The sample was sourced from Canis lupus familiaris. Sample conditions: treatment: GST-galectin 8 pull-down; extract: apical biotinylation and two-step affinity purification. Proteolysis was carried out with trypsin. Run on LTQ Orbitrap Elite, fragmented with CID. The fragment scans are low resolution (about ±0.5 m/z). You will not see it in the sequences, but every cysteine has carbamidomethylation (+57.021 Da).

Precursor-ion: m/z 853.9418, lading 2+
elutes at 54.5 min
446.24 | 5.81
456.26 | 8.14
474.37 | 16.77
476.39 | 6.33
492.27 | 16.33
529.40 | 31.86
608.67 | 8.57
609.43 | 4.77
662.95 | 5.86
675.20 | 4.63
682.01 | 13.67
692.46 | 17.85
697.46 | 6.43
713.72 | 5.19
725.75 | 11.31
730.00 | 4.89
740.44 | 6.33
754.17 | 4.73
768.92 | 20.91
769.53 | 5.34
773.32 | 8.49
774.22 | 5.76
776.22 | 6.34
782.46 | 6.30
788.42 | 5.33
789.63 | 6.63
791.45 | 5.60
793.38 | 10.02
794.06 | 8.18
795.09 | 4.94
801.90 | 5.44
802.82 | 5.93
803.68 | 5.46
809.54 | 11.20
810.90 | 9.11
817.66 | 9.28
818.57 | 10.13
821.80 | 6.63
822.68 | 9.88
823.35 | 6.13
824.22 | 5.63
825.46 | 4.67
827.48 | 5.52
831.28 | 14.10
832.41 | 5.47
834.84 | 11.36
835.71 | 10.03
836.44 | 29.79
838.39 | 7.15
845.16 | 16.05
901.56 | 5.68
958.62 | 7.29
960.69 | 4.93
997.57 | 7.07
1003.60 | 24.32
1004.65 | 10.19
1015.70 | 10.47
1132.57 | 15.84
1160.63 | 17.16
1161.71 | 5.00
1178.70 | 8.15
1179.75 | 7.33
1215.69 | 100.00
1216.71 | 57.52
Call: AVSSFPDPTLYPLGSR (99%)
Modifications: none
Matched intensity: 54%
Protein match: Vascular endothelial growth factor receptor 1 (FLT1, A0A8C0NYS8)
Species: Canis lupus
Measured neutral mass: 1705.869 Da
Order not fixed by the main ion series: P6-D7, P8-L10, P12-R16
Identified fragments:
m/z 474.37: b5-H2O
m/z 492.27: b5
m/z 529.40: y5
m/z 608.67: y11(2+)
m/z 682.01: y12(2+)
m/z 692.46: y6
m/z 768.92: y14(2+)
m/z 788.42: y7-NH3
m/z 818.57: y15(2+)
m/z 845.16: precursor-H2O(2+)
m/z 997.57: b10-H2O
m/z 1003.60: y9
m/z 1004.65: y9 iso1
m/z 1015.70: b10
m/z 1160.63: b11-H2O
m/z 1161.71: b11-H2O iso1
m/z 1178.70: b11
m/z 1179.75: b11 iso1
m/z 1215.69: y11
m/z 1216.71: y11 iso1